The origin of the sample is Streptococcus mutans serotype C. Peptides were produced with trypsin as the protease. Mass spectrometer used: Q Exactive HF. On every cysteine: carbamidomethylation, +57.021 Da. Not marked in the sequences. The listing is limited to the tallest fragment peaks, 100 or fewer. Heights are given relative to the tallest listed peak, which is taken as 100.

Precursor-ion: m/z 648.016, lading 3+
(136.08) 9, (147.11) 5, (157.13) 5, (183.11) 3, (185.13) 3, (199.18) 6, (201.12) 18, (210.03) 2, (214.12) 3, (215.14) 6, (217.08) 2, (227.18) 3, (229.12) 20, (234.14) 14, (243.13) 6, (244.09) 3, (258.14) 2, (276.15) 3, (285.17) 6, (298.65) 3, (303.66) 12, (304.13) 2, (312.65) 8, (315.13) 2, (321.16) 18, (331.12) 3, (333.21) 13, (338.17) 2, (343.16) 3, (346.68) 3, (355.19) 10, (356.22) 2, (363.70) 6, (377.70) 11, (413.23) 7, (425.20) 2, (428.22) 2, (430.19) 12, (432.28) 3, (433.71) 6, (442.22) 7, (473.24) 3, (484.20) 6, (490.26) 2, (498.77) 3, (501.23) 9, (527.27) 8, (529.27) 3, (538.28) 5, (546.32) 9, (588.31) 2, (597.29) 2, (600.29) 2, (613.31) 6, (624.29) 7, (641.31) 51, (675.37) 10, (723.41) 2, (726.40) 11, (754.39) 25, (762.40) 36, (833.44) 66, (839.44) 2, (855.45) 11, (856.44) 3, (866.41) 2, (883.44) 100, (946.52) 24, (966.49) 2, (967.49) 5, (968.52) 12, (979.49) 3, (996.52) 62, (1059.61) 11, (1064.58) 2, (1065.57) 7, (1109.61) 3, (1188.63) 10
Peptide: RQQNNIELIASENVVSK [99%]
Modifications: none; Formula: C81H140N26O29; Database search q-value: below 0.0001; Organism: Streptococcus mutans; Stretches of unproven order: R1-Q2
Marked peaks:
m/z 147.11: y1
m/z 157.13: IA-CO internal
m/z 185.13: IA internal
m/z 199.18: LI-CO internal
m/z 214.12: NV internal
m/z 215.14: IE-CO internal
m/z 217.08: SE internal
m/z 227.18: LI internal
m/z 234.14: y2
m/z 243.13: IE internal
m/z 244.09: EN internal
m/z 285.17: b2
m/z 312.65: b5-NH3++
m/z 321.16: b5++
m/z 331.12: SEN internal
m/z 333.21: y3
m/z 343.16: ENV internal
m/z 356.22: IEL internal
m/z 377.70: b6++
m/z 413.23: b3
m/z 430.19: SENV internal
m/z 432.28: y4
m/z 433.71: b7-NH3++
m/z 442.22: b7++
m/z 490.26: b8-NH3++
m/z 498.77: b8++
m/z 527.27: b4
m/z 546.32: y5
m/z 613.31: a5
m/z 624.29: b5-NH3
m/z 641.31: b5
m/z 675.37: y6
m/z 726.40: a6
m/z 754.39: b6
m/z 762.40: y7
m/z 833.44: y8
m/z 855.45: a7
m/z 866.41: b7-NH3
m/z 883.44: b7
m/z 946.52: y9
m/z 979.49: b8-NH3
m/z 996.52: b8
m/z 1059.61: y10
m/z 1109.61: b9
m/z 1188.63: y11